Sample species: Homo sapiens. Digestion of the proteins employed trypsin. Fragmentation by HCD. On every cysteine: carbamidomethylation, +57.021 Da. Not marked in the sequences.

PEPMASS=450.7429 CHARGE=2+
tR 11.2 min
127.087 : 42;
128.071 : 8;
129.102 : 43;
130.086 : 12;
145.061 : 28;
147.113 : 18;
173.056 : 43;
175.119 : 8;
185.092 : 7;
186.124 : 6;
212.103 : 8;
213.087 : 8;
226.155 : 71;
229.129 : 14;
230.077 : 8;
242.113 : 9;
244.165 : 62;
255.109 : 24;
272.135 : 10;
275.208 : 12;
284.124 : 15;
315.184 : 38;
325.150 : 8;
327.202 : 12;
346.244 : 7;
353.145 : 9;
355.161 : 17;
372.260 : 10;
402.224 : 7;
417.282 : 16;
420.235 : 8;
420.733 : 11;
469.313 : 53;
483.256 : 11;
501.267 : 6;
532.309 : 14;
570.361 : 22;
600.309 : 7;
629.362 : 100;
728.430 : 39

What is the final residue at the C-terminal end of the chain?
K = lysine.

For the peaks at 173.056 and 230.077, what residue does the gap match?
Between the peaks lies a gap of 57.021, matching glycine (G), for which the residue mass is 57.021.

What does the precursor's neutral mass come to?
The neutral mass is 899.471 Da, from (m/z − 1.00728) × 2.

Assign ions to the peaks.
y1 +K = 147.11; y2 +P = 244.17; y3 +K = 372.26; y4 +P = 469.31; y5 +T = 570.36; y7 +GT = 728.43; b1 +[Carbamyl]-E = 173.06; b2 +G = 230.08; y1-18 = 129.10; y1-17 = 130.09; y2-18 = 226.16; y6-18^2 = 327.20; a1 = 145.06

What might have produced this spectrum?
[Carbamyl]-EGTTPKPK
Reliability: near certain